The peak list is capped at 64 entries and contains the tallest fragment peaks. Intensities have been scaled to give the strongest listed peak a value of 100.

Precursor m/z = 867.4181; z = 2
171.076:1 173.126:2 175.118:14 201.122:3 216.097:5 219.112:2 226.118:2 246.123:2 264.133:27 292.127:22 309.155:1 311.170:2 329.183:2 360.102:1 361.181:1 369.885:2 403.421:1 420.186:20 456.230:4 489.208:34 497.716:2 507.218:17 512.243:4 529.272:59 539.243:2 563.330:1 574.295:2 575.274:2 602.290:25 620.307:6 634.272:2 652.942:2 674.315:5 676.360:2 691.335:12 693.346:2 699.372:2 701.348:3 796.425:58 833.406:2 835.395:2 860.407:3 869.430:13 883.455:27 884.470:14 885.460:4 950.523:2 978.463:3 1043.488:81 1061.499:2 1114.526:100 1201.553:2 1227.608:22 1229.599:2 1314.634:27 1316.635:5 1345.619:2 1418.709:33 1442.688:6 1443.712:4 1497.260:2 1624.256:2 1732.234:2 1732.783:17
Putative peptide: [Carbamidomethyl]-SFQSLAC[Carbamidomethyl]SPGLPAADR
How sure: 0.70
Alternative assignments: other 0.30
Observed mass: 1732.822 Da
Peak assignments:
mz,ion
173.126,internal-SL-CO
175.118,y1
201.122,internal-SL
216.097,internal-QS
264.133,a2
292.127,b2
311.170,internal-QSL-H2O
329.183,internal-QSL
361.181,y3
420.186,b3
489.208,b4-H2O
507.218,b4
512.243,y5-NH3
529.272,y5
602.290,b5-H2O
620.307,b5
674.315,b6-NH3
691.335,b6
699.372,y7
796.425,y8
883.455,y9
1043.488,y10
1114.526,y11
1227.608,y12
1314.634,y13
1442.688,y14

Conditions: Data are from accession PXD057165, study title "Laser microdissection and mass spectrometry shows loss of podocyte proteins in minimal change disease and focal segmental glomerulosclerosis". Organism: Homo sapiens. Sample conditions: material: kidney glomeruli (laser-microdissected, FFPE biopsy); clinical group: control (time zero kidney transplant). Proteins were proteolysed with trypsin. Which instrument? Q Exactive.